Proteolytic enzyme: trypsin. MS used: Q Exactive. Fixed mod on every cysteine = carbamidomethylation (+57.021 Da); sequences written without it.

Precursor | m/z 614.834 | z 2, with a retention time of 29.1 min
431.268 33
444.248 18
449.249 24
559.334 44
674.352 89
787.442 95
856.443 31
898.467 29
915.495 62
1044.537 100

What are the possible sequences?
* ALEQLDQAVNK (99%)

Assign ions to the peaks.
m/z 431.268: y4
m/z 449.249: y8-H2O++
m/z 559.334: y5
m/z 674.352: y6
m/z 787.442: y7
m/z 898.467: y8-NH3
m/z 915.495: y8
m/z 1044.537: y9

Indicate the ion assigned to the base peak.
mz=1044.537; ion=y9; description=the last 9 residues (EQLDQAVNK), charge 1+